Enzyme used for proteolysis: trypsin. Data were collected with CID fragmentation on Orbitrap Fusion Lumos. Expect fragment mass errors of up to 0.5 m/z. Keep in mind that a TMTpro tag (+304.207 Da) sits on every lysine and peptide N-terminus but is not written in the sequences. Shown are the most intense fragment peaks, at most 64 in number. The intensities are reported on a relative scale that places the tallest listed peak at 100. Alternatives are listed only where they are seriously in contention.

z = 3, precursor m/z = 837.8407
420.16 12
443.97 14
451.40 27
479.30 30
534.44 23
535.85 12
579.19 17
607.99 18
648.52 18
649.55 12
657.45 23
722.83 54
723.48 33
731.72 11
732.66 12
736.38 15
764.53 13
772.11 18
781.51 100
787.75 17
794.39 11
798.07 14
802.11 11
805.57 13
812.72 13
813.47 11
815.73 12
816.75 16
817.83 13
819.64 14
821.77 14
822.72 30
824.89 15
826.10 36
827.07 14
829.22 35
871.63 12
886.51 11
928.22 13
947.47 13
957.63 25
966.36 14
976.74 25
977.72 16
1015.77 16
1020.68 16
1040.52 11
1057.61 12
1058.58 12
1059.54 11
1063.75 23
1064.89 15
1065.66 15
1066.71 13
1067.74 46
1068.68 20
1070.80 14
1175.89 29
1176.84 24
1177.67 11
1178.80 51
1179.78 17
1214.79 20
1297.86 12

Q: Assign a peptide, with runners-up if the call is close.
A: AIYAYALQVFPSKK 0.99

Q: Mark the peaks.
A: b10++ at 722.83, y4 at 1067.74, b4 at 723.48, b6++ at 479.30, y1 at 451.40, b6 at 957.63, y6++ at 657.45, y4++ at 534.44, y5 at 1214.79, y5++ at 607.99, b9 at 1297.86, b7++ at 535.85, b5 at 886.51